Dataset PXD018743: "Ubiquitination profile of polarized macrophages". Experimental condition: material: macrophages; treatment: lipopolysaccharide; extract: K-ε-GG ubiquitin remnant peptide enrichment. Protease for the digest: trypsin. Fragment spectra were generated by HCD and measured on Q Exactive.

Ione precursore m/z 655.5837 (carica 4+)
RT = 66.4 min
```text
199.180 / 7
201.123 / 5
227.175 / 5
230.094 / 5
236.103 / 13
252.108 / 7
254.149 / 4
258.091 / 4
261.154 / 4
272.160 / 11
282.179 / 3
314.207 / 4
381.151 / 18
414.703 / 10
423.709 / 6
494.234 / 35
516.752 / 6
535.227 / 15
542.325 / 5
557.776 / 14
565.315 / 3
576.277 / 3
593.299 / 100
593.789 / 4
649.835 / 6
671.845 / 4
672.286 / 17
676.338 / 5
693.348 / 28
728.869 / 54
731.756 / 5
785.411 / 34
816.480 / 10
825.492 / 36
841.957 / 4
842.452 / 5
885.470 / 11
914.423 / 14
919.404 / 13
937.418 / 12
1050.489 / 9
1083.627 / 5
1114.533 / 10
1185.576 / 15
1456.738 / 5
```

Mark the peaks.
261.154 [y2 +NK], 535.227 [y5 +GGC(cam)], 672.286 [y6 +H], 914.423 [y7 +K(gg)], 1114.533 [y9 +SL], 557.776 [y9²⁺], 1185.576 [y10 +A], 649.835 [y11²⁺ +I], 693.348 [y12²⁺ +S], 1456.738 [y13 +A], 728.869 [y13²⁺], 785.411 [y14²⁺ +I], 841.957 [y15²⁺ +L], 885.470 [y16²⁺ +S], 676.338 [y18³⁺ +PC(cam)], 252.108 [b2 +NH], 381.151 [b3 +E], 494.234 [b4 +I], 593.299 [b5 +V], 937.418 [b8 +PC(cam)S], 1050.489 [b9 +L], 576.277 [b5-NH3], 919.404 [b8-H2O], 516.752 [b9-H2O²⁺], 199.180 [int. LI-CO], 201.123 [int. SL], 227.175 [int. LI], 230.094 [int. PC(cam)-CO], 254.149 [int. IAS-H2O], 258.091 [int. PC(cam)], 272.160 [int. IAS], 314.207 [int. SLI], 842.452 [y15²⁺ isotope]

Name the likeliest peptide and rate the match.
NHEIVPC(cam)SLIASIASLK(gg)HGGC(cam)NK
Assignment confidence: very high, 99%
Alternative assignments: none in contention

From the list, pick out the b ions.
b2, b3, b4, b5, b8 and b9.

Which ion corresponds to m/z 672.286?
m/z 672.286 represents y6, namely the last 6 residues (HGGCNK), charge 1+.

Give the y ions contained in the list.
y2, y5, y6, y7, y9, y10, y11, y12, y13, y14, y15, y16 and y18.